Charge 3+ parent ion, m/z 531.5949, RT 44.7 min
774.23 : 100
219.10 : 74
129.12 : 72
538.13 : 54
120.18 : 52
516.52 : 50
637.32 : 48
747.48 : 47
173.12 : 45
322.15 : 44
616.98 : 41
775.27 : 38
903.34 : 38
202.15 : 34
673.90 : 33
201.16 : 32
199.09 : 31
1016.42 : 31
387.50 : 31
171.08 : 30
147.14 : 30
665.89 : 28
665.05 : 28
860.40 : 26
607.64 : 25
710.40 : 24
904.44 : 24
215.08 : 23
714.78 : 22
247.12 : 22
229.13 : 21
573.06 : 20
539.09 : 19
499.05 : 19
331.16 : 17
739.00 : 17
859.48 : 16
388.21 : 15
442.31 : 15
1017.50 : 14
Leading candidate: VFNSELEHVSEFR, very strong, 99%
Molecular formula: C71H105N19O23; Calculated monoisotopic mass: 1591.7631 Da; Matched intensity: 58%; Backbone bonds with an ion: 10 of 12; Precursor neutral mass: 1591.763 Da; Order not shown by the fragments: S10-E11, F12-R13
Peaks accounted for:
* 774.23 = y_6
* 219.10 = a_2
* 538.13 = y_4
* 120.18 = immonium F
* 637.32 = y_5
* 747.48 = y_12²⁺
* 322.15 = y_2
* 616.98 = y_10²⁺
* 775.27 = y_6 isotope
* 903.34 = y_7
* 673.90 = y_11²⁺
* 1016.42 = y_8
* 387.50 = y_6²⁺
* 607.64 = y_10-H2O²⁺
* 904.44 = y_7 isotope
* 247.12 = b_2
* 229.13 = b_2-H2O
* 573.06 = y_9²⁺
* 539.09 = y_4 isotope
* 1017.50 = y_8 isotope

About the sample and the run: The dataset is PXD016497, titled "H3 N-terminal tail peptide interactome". Sample from Xenopus laevis. Protease: trypsin. Fragment spectra were generated by HCD and measured on Orbitrap Fusion. Fragment tolerance: 0.5 m/z.